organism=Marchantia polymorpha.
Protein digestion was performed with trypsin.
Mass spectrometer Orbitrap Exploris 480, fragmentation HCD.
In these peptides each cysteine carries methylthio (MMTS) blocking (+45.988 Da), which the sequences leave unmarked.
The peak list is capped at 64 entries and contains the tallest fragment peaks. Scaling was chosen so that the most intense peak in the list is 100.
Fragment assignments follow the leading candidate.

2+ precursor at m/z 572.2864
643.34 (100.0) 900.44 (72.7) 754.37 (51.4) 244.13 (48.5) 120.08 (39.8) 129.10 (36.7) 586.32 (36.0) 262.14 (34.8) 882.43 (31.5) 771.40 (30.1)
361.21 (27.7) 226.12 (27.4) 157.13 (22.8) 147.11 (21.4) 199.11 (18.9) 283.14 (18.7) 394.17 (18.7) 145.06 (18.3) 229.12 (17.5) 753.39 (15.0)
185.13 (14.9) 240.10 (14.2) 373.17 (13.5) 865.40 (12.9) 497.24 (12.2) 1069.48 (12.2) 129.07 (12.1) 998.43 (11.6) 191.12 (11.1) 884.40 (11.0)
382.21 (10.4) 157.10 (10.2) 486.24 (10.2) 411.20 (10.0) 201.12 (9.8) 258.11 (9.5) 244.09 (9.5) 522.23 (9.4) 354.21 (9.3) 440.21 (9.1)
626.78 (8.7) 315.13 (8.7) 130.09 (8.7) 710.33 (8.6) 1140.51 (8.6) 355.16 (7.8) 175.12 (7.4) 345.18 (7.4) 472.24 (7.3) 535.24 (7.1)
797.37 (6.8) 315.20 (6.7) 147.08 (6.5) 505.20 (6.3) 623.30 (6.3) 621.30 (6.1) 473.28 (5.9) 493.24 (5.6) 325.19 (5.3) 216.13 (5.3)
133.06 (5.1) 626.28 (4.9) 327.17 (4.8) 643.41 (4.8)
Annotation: {"y1-H2O": 129.10, "y1-NH3": 130.09, "b2": 145.06, "y1": 147.11, "int GV": 157.10, "int VE-CO": 201.12, "a3": 216.13, "b3-H2O": 226.12, "int VE": 229.12, "int EQ-H2O": 240.10, "b3": 244.13, "int EQ": 258.11, "y2": 262.14, "int QGP": 283.14, "int EQG": 315.13, "int PQV": 325.19, "a4": 345.18, "b4-H2O": 355.16, "y3": 361.21, "b4": 373.17, "int GPQV": 382.21, "int QGPQ": 411.20, "int PQVD": 440.21, "y4-NH3": 472.24, "y5": 586.32, "y6": 643.34, "y7-H2O": 753.39, "y7-NH3": 754.37, "y7": 771.40, "b9-NH3": 865.40, "b9": 882.43, "y8": 900.44}
Proposed sequence: SGVEQGPQVDK - 99%
Formula: C47H78N14O19
Calculated monoisotopic mass: 1142.5568 Da
Precursor mass error: +1.3 ppm
Matched intensity: 69%
Cleavages seen: 8 of 10
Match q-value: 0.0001
From protein: Aldehyde dehydrogenase domain-containing protein (AXG93_3825s1230, A0A176W9A7)
Species: Marchantia polymorpha
Observed mass: 1142.558 Da
Residues the ladder does not order: S1-G2, P7-Q8